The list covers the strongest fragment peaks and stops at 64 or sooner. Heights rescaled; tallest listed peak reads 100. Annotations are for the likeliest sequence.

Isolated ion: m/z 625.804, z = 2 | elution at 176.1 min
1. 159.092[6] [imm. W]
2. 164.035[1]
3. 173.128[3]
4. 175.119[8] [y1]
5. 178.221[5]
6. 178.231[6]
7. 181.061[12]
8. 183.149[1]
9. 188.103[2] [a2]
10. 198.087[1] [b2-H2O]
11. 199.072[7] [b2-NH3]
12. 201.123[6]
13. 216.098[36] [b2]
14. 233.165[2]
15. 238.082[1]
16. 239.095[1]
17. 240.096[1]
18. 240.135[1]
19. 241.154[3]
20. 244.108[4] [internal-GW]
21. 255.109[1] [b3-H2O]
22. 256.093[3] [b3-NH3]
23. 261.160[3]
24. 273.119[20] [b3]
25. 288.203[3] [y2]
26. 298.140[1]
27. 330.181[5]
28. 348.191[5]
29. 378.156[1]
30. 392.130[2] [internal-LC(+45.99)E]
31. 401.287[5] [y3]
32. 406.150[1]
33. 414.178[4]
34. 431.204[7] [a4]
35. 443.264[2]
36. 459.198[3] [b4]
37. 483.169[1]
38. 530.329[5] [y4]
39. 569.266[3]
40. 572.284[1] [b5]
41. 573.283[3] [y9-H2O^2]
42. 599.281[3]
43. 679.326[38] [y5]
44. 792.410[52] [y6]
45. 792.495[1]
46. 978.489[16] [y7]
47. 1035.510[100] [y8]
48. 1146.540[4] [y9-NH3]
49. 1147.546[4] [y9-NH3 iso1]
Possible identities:
#1 SQGWLC(+45.99)ELLR - firm, 99%
Modified residues: methylthio (MMTS) blocking on C6
Explained intensity: 81%
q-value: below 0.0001

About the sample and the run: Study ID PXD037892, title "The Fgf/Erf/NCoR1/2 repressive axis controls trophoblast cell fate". Origin (species): Mus musculus. The study asks how Fgf/Erk signalling inhibition in mouse trophoblast stem cells turns the repressor Erf into a partner of the NCoR1/2 co-repressor complex to drive differentiation. Flag-tagged Erf or Tbl1x was pulled down from nuclear extracts of PD0325901-treated cells and interactors were identified by mass spectrometry. These two runs are Tbl1x-3xFlag pull-downs after PD treatment. Recorded for this sample: strain: TSGFP trophoblast stem cell line; material: trophoblast stem cells; genotype: Tbl1x-3xFlag overexpression; treatment: PD0325901; dose: 3 µM; extract: anti-FLAG co-immunoprecipitation of nuclear extract, on-bead digest; method: Orbitrap Fusion Lumos. The protein sample was treated with trypsin for digestion. Fragmentation type: HCD.